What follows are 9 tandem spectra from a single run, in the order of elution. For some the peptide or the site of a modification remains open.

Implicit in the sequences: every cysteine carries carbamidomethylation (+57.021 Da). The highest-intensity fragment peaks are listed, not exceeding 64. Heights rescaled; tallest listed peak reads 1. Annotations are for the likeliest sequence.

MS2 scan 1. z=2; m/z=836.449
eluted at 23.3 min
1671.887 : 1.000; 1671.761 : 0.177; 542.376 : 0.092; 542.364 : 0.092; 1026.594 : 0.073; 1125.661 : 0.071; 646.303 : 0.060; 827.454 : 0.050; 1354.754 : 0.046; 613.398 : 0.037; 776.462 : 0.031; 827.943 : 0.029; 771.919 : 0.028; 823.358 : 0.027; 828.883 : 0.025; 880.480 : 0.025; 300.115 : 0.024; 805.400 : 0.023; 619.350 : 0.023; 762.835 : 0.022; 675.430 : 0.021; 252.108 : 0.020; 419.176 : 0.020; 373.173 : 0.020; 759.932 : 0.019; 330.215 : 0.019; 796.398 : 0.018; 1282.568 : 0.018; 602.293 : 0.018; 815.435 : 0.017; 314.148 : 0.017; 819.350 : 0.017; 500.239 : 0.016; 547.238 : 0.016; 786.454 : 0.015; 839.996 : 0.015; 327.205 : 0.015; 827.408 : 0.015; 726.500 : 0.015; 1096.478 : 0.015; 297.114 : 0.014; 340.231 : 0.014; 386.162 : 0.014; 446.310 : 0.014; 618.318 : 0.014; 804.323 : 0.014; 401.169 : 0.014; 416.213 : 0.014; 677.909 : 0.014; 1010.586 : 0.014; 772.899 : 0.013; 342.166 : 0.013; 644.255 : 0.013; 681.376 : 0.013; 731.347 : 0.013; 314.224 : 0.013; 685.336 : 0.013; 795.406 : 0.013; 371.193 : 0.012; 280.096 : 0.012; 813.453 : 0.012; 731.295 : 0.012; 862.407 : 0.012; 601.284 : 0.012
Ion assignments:
  542.364 y_5
  613.398 y_6 +A
  1026.594 y_10
  1125.661 y_11 +V
  1354.754 y_13 +TQ
  419.176 b_4
  547.238 b_5 +Q
  646.303 b_6 +V
  300.115 b_3-18
  401.169 b_4-18
  827.943 parent-17^2
  1671.887 parent
Possible peptides:
  STETQVGNELAPLKGK	90%
Theoretical neutral mass: 1670.8839 Da; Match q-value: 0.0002; Protein: High-affinity zinc uptake system protein ZnuA (znuA, P39172)

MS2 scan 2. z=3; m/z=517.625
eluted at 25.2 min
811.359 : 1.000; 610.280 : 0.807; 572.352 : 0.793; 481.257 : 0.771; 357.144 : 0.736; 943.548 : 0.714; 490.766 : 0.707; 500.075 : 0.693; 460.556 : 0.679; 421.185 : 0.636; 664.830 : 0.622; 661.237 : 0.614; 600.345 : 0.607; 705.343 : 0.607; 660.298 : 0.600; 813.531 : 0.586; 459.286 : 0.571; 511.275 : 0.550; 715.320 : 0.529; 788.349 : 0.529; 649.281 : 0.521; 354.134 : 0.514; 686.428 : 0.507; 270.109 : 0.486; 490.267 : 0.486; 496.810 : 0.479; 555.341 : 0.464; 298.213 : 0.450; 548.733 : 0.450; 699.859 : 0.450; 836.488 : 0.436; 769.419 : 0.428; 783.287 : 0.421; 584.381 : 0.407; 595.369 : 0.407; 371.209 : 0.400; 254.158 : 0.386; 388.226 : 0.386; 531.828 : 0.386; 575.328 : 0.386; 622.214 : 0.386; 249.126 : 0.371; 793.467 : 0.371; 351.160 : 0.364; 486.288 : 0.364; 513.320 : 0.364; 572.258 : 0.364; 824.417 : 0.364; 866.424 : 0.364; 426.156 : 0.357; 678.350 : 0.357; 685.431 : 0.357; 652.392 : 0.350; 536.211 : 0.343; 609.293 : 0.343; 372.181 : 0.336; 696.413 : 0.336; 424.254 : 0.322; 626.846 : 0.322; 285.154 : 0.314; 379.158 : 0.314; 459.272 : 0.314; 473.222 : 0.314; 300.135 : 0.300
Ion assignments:
  388.226 y_3 +VNR
  459.272 y_4 +A
  572.352 y_5 +I
  685.431 y_6 +L
  813.531 y_7 +K
  866.424 b_8
  490.267 b_9^2 +L
  371.209 y_3-17
  609.293 b_6-18
  610.280 b_6-17
  481.257 b_9-18^2
Possible peptides:
  QAGELQE(-18.01)KLIAVNR	30%
  QAGE(-18.01)LQEKLIAVNR	10%
These differ only in where the modification sits.

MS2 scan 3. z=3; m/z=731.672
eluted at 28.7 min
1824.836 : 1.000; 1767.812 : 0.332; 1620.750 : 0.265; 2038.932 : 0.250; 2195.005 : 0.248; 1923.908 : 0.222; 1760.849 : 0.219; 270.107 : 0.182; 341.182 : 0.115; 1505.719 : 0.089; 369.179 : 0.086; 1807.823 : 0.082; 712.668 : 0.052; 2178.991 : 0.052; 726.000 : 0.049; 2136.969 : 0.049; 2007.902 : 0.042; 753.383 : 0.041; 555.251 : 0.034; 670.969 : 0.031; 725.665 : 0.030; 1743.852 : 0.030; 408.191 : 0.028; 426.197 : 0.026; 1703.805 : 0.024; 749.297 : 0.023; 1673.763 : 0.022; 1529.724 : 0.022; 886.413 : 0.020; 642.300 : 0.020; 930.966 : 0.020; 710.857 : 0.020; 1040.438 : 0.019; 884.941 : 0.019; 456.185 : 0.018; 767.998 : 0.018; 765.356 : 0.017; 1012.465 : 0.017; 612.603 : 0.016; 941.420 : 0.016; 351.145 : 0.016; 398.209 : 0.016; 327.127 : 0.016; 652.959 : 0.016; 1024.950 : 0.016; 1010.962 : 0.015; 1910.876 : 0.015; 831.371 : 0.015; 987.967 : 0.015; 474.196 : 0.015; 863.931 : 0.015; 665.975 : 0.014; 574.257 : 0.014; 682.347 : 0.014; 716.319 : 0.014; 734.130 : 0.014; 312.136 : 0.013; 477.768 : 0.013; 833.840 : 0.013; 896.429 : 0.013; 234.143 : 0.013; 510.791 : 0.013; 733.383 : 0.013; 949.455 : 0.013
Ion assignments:
  234.143 y_2 +SK
  1505.719 y_13
  1620.750 y_14 +D
  1767.812 y_15 +F
  1824.836 y_16 +G
  1923.908 y_17 +V
  2038.932 y_18 +D
  712.668 y_19^3 +P
  270.107 b_3 +GPD
  369.179 b_4 +V
  426.197 b_5 +G
  1760.849 y_16-64
  1807.823 y_16-17
  1010.962 y_18-18^2
  408.191 b_5-18
  555.251 b_6-18
  341.182 a_4
  725.665 parent-18^3
  726.000 parent-17^3
Possible peptides:
  GPDVGFDSINDRPM(+15.99)AEELSK	90%
Theoretical neutral mass: 2192.0056 Da; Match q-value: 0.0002; Protein: Uronate isomerase (uxaC, Q8XAI7)

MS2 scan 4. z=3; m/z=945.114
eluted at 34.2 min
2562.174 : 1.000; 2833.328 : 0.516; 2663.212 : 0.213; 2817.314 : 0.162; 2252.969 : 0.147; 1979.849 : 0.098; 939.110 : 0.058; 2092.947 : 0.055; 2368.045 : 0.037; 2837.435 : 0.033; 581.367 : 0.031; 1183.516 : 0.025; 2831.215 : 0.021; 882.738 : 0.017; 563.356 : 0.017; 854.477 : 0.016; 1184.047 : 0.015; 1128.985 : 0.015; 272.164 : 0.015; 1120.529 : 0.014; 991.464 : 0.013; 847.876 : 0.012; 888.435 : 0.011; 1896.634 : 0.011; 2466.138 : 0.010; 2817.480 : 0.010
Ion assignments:
  1120.529 y_10
  1979.849 y_18
  2092.947 y_19 +I
  2252.969 y_20 +C
  1183.516 y_21^2 +L
  2562.174 y_23 +PV
  2663.212 y_24 +T
  272.164 b_3 +GLT
  581.367 b_6 +PVL
  854.477 b_8 +CI
  563.356 b_6-18
  939.110 parent-18^3
  2833.328 parent
Possible peptides:
  GLTPVLCIGETEAENEAGKTEEVCAR	90%
Theoretical neutral mass: 2832.3270 Da; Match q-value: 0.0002; Protein: Triosephosphate isomerase (tpiA, P0A860)

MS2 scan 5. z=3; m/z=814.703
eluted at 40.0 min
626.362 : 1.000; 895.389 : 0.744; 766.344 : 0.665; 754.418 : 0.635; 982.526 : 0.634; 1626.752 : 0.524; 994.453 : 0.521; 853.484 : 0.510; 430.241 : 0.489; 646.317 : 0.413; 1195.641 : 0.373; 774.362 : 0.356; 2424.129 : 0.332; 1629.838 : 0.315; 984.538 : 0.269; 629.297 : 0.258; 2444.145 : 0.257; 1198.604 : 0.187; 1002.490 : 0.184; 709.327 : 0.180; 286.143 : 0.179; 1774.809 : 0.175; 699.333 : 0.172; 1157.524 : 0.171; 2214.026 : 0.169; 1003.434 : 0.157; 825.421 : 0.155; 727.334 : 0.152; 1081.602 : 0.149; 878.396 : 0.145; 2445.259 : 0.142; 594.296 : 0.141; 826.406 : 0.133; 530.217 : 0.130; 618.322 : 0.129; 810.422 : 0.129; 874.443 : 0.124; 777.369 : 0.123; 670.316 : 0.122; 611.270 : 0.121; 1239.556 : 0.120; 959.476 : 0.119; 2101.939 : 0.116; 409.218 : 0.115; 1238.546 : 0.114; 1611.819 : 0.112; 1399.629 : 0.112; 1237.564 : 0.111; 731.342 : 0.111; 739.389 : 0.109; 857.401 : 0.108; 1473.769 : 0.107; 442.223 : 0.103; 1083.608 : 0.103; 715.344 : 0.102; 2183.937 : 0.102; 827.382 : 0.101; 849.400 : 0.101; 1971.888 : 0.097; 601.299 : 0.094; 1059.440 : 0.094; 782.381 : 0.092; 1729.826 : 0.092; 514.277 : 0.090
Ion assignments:
  409.218 y_3 +YAR
  594.296 y_5 +GQ
  709.327 y_6 +D
  766.344 y_7 +G
  895.389 y_8 +E
  994.453 y_9 +V
  1157.524 y_10 +Y
  670.316 b_6
  727.334 b_7 +G
  826.406 b_8 +V
  878.396 y_16-17^2
Possible peptides:
  (+43.01)-ALQGEQGVVECAYVEGDGQYAR	35%

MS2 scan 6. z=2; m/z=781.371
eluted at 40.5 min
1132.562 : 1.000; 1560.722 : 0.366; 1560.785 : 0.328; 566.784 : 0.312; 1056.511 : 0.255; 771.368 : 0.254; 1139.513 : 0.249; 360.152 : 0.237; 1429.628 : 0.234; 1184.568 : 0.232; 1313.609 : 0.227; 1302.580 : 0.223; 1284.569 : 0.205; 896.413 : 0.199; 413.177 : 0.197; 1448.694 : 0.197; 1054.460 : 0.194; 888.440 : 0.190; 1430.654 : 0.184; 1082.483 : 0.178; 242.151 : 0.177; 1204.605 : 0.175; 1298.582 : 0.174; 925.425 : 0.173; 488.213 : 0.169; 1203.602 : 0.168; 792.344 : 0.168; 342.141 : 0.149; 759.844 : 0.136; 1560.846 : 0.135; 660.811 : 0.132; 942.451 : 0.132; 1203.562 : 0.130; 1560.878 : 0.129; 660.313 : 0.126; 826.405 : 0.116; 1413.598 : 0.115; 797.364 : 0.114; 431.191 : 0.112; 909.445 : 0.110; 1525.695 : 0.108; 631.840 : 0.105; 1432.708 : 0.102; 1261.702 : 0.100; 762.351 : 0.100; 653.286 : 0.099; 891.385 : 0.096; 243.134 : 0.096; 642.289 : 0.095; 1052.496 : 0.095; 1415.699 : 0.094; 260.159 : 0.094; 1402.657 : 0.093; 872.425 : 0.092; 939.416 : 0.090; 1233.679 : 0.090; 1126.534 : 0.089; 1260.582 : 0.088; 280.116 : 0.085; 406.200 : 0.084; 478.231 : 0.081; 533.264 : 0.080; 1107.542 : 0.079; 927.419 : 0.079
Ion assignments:
  260.159 y_2 +QL
  909.445 y_7
  1056.511 y_8 +F
  1184.568 y_10 +GA
  1313.609 y_11 +E
  653.286 b_6
  896.413 b_8 +KD
  1082.483 b_9 +W
  1139.513 b_10 +G
  1302.580 b_11 +Y
  1430.654 b_12 +Q
  242.151 y_2-18
  243.134 y_2-17
  406.200 y_3-17
  360.152 b_3-18
  488.213 b_5-18
  1284.569 b_11-18
  1413.598 b_12-17
Possible peptides:
  FTEGAFKDWGYQL	99%
Theoretical neutral mass: 1560.7249 Da; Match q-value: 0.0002; Protein: Isocitrate dehydrogenase [NADP] (icd, P08200)

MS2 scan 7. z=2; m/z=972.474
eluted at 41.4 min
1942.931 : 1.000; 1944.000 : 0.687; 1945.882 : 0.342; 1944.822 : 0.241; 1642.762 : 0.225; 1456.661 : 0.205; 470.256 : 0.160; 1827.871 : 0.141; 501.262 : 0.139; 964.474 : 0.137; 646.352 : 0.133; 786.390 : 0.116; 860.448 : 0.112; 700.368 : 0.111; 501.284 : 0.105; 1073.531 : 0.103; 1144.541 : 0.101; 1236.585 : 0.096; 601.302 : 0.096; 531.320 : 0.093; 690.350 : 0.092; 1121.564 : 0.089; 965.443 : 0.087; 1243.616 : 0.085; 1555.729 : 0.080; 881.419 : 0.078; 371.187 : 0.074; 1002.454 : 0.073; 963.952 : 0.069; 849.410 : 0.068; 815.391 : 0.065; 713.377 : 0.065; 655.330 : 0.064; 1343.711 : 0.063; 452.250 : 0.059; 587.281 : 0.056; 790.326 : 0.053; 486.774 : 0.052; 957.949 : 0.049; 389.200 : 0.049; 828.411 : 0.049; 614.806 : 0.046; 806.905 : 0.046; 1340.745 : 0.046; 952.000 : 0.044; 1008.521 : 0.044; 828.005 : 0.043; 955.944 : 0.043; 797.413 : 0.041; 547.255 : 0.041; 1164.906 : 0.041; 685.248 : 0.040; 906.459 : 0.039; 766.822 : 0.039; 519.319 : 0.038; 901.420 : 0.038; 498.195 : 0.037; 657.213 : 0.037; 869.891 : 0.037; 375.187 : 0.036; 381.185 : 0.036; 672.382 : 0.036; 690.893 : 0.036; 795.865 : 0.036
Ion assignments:
  531.320 y_5
  646.352 y_6 +D
  860.448 y_8 +DV
  1121.564 y_10 +NF
  1236.585 y_11 +D
  1456.661 y_13 +GY
  1555.729 y_14 +V
  1642.762 y_15 +S
  389.200 b_4
  371.187 b_4-18
  470.256 b_5-18
  690.350 b_7-18
  963.952 parent-17^2
Possible peptides:
  STISVGYDNFDVDALTAR	90%
Theoretical neutral mass: 1942.9272 Da; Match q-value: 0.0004; Protein: Glyoxylate/hydroxypyruvate reductase B (tkrA, P58220)

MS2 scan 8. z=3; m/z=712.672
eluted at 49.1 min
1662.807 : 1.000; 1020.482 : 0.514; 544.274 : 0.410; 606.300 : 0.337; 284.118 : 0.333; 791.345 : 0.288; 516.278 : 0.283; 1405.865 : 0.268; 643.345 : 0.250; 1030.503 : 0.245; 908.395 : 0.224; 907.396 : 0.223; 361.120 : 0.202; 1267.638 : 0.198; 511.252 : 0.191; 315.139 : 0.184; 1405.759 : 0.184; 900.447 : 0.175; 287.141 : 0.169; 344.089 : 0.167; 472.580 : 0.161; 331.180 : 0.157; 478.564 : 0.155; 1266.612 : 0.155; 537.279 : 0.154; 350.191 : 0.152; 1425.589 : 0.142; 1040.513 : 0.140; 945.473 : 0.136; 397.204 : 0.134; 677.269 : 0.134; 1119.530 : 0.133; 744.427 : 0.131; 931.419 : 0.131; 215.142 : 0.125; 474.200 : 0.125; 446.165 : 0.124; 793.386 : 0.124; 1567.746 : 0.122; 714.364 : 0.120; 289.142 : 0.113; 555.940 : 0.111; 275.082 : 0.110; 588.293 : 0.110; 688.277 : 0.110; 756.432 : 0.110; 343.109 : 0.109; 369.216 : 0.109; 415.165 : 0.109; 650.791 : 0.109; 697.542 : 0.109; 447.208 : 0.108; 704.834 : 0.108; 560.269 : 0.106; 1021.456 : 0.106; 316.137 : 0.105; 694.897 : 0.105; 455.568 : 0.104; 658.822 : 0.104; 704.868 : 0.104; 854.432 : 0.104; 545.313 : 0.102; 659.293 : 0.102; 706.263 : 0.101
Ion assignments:
  606.300 y_5
  907.396 y_8 +DAD
  1020.482 y_9 +I
  1119.530 y_10 +V
  560.269 y_10^2
  1266.612 y_11 +F
  1662.807 y_15
  945.473 y_18^2 +GGL
  361.120 b_4
  474.200 b_5 +L
  588.293 y_5-18
  343.109 b_4-18
  544.274 int PDALF
  643.345 int PDALFV
  908.395 y_8 13C
Possible peptides:
  DMGGLPDALFVIDADHEHIA	90%
Theoretical neutral mass: 2134.9994 Da; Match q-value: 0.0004; Protein: Small ribosomal subunit protein uS2 (rpsB, P0A7V2)

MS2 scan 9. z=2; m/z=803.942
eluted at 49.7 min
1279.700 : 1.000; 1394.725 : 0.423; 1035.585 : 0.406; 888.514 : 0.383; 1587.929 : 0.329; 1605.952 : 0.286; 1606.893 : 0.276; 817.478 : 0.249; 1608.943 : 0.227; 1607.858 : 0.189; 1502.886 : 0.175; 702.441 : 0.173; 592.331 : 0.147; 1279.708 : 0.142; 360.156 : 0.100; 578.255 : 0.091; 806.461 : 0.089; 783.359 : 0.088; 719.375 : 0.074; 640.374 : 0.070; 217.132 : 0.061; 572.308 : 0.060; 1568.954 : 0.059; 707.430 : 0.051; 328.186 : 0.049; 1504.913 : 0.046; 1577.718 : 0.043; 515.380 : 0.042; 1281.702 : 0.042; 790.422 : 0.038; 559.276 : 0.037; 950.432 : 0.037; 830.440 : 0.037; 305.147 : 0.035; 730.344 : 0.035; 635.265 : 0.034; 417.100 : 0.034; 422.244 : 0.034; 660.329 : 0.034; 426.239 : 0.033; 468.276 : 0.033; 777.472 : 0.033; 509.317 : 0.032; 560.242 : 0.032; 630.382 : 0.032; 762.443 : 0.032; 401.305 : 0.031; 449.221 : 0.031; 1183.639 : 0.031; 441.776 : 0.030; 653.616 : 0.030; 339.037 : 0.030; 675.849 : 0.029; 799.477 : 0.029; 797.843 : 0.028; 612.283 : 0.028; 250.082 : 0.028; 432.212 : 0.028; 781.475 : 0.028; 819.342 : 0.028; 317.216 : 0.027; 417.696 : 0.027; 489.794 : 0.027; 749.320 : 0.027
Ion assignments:
  817.478 y_7
  888.514 y_8 +A
  1035.585 y_9 +F
  1279.708 y_11 +PF
  1394.725 y_12 +D
  328.186 b_3 +VID
  572.308 b_5 +PF
  719.375 b_6 +F
  790.422 b_7 +A
  799.477 y_7-18
  1606.893 parent
  360.156 int DPF
Possible peptides:
  VIDPFFADSTLIIR	90%
Theoretical neutral mass: 1605.8766 Da; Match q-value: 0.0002; Protein: Glutamine synthetase (glnA, P0A9C7)

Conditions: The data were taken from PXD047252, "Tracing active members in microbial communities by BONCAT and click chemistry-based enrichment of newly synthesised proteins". Species in the dataset: Saccharomyces cerevisiae and Escherichia coli str. K-12 substr. W3110. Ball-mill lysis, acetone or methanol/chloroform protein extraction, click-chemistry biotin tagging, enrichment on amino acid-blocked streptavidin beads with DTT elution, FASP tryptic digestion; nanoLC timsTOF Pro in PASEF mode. Sample details: extract: newly synthesised protein eluate (amino acid-blocked streptavidin beads). Proteolytic enzyme: trypsin. For these measurements the instrument was Bruker Daltonics timsTOF series.